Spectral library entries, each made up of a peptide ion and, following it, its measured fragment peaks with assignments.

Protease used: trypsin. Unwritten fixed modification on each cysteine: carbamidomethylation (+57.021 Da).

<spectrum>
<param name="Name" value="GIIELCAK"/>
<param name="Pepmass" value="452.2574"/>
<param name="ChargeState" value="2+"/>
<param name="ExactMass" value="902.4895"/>
<MZ>84.090 86.104 86.114 110.081 129.110 143.120 143.130 147.119 159.103 187.072 187.161 188.156 197.141 215.146 218.149 218.164 225.136 227.182 228.139 243.143 261.168 294.154 315.218 316.162 316.211 342.208 374.250 378.188 463.224 474.311 491.267 500.295 514.308 515.286 524.284 586.400 587.404 602.292 614.318 620.311 670.321 687.369 733.395 829.429</MZ>
<rel_int>246 999 291 328 205 246 205 491 268 216 246 206 332 328 205 339 205 205 287 369 257 217 175 164 309 216 124 500 134 124 373 205 82 123 82 82 134 350 93 537 82 205 532 82</rel_int>
<label>"" "" "" "" "" "a2+" "" "" "" "" "" "" "" "" "y2+" "" "" "" "" "" "" "" "" "" "" "" "" "" "" "" "y4+" "" "" "" "" "" "" "" "" "y5+" "" "" "y6+" ""</label>
</spectrum>
Confidence: firm, 99%

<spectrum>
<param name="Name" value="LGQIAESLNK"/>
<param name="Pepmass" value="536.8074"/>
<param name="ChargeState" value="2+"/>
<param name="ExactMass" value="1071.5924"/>
<MZ>84.053 84.089 86.104 101.079 110.081 129.112 171.122 186.096 188.149 196.151 201.094 201.132 203.116 209.101 214.159 224.144 226.128 229.099 231.109 243.157 254.159 255.125 261.172 270.111 276.136 288.126 296.203 299.175 314.176 325.156 342.181 369.195 374.242 383.212 385.159 397.220 401.203 409.218 411.202 461.257 461.276 461.294 499.309 547.299 551.254 572.308 578.311 590.319 590.358 603.237 614.312 626.306 661.341 661.369 682.356 694.381 697.371 756.406 774.441 798.412 842.424 895.445 959.450 959.526</MZ>
<rel_int>254 290 999 439 548 327 363 294 181 192 367 290 254 290 182 218 472 181 300 218 191 181 664 218 181 290 145 439 145 165 145 145 294 181 182 156 155 146 181 218 218 254 264 181 119 181 109 218 119 109 145 145 476 264 109 145 155 119 550 145 119 82 109 218</rel_int>
<label>"" "" "" "" "" "" "" "" "" "" "" "" "" "" "" "" "" "" "" "" "" "" "" "" "" "" "" "b3+" "" "" "" "" "y3+" "" "" "" "" "" "" "" "y4+" "" "" "" "" "y5-H2O+" "" "y5+" "" "" "" "" "" "" "b7-NH3+" "" "" "" "y7+" "" "" "" "" "y9+"</label>
</spectrum>
Confidence: firm, 99%

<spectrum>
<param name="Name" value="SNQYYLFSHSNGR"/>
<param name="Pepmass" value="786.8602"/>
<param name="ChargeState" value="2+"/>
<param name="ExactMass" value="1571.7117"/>
<MZ>120.091 136.084 202.093 225.109 226.093 244.170 292.135 304.143 330.149 414.177 424.263 431.171 433.221 448.214 455.264 493.185 570.279 583.313 601.338 602.320 622.386 639.264 640.308 657.294 668.332 686.353 738.380 739.370 740.210 762.363 780.404 795.400 804.352 804.390 916.422 917.467 1029.503 1050.532 1067.478 1080.496 1080.603 1243.569 1321.721 1336.598 1538.656</MZ>
<rel_int>521 791 396 396 396 397 323 297 397 396 396 350 299 297 352 323 692 299 595 422 325 297 297 694 299 297 224 299 224 224 495 198 791 900 323 999 200 198 198 890 323 791 198 198 198</rel_int>
<label>"" "" "" "" "" "" "" "" "b3+" "" "" "" "y4+" "" "" "" "y5+" "" "" "" "" "" "" "y6+" "" "" "" "" "" "" "" "" "" "y7+" "b7+" "y8+" "" "" "" "" "" "y10+" "" "" ""</label>
</spectrum>
Confidence: firm, 99%